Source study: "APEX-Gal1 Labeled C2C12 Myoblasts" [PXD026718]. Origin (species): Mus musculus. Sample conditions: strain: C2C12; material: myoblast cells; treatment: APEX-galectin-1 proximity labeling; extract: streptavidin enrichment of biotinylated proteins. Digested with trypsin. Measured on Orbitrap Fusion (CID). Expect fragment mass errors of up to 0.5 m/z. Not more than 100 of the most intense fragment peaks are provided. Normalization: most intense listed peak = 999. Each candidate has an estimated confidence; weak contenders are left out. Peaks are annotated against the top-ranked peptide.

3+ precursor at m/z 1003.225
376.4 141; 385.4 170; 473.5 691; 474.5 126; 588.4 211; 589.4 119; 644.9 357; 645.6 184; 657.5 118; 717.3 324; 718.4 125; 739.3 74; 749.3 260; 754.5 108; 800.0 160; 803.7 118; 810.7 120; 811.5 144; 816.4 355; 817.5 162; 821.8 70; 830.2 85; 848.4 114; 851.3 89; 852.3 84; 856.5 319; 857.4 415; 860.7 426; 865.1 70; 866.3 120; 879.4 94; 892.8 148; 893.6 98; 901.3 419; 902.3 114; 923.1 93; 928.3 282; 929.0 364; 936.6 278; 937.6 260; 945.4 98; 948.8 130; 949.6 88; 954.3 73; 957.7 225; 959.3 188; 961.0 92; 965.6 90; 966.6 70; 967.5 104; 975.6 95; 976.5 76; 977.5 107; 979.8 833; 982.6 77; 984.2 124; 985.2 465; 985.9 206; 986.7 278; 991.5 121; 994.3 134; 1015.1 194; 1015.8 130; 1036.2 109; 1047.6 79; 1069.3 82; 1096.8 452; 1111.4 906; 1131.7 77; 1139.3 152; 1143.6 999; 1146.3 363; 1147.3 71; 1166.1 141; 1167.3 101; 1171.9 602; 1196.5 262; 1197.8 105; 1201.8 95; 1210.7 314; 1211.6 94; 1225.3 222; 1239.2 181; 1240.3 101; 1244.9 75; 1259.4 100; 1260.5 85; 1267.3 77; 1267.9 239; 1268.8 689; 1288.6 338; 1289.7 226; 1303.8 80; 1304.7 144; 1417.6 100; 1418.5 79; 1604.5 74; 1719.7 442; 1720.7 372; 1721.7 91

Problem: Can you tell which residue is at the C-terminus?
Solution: K, that is, lysine.

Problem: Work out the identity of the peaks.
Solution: y2 +PK[TMT6plex] (473.5), y3 +D (588.4), y4 +E (717.3), y5 +V (816.4), y9 (1288.6), y9^2 (644.9), y14^2 (929.0), y15^2 +P (977.5), y20^3 (857.4), b13^2 (754.5), b15 +LV (1719.7), b15^2 (860.7), b18^2 +PLV (1015.1), b19^2 +Y (1096.8), b20^2 +V (1146.3), b21^2 +E (1210.7), b21-18^2 (1201.8), b17^2 or y23^3 (965.6), y2 iso1 (474.5), y4 iso1 (718.4), y5 iso1 (817.5), y9 iso1 (1289.7), b15 iso1 (1720.7)

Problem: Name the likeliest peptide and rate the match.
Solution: IVLLDESFHPLNELVPLVYVEDPK[TMT6plex] (high, 99%)

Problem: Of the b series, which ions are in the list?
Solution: b13, b15, b18, b19, b20 and b21.